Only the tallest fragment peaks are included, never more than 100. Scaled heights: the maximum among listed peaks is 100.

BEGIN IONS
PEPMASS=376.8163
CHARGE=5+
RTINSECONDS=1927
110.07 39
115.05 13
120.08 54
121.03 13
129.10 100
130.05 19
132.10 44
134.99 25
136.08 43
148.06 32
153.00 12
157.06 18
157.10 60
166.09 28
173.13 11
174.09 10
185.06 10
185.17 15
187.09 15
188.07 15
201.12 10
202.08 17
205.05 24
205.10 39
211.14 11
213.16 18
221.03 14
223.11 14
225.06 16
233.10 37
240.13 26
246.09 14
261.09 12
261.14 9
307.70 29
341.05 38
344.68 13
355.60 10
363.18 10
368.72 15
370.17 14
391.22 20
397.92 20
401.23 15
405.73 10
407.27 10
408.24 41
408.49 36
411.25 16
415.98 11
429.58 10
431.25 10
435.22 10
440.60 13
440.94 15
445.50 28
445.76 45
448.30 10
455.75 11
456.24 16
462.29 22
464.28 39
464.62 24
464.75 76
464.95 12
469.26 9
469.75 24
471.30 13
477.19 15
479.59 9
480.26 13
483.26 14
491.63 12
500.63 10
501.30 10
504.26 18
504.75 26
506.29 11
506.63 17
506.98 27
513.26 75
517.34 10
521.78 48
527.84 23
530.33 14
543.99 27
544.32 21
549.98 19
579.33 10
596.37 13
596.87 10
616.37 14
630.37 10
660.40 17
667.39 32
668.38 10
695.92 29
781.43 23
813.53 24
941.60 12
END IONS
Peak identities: {"y1 +I": 132.10, "y8": 813.53, "y8^2": 407.27, "y9^2 +Q": 471.30, "y10^2 +L": 527.84, "y11^2 +H": 596.37, "y11^3": 397.92, "y13^2 +GA": 660.40, "y13^3": 440.60, "y14^2 +A": 695.92, "y14^3": 464.28, "y15^3 +K": 506.98, "b2 +TM": 233.10, "a2": 205.10, "imm(H)": 110.07, "y13^3+i": 440.94}
Candidates, best first:
* TMEKAGAHLQGGAKRVII	firm, 99%
PTMs: none
Chemical formula: C81H142N26O23S
Calculated monoisotopic mass: 1879.0462 Da
Share of listed intensity explained: 19%
Bonds covered: 9 of 17
Source protein: Glyceraldehyde-3-phosphate dehydrogenase (GAPDH, P04406)
Location: 104-121
Neutral mass: 1879.045 Da
Residues the ladder does not order: T1-M2, G6-A7, G11-I17

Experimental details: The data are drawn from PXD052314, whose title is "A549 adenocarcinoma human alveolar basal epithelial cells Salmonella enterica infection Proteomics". Species in the dataset: Escherichia coli and Homo sapiens. Conditions of this sample: strain: A549; material: cells. Data were acquired on peptides that had not been treated with a protease. Instrument: Orbitrap Exploris 480 (fragmentation by HCD).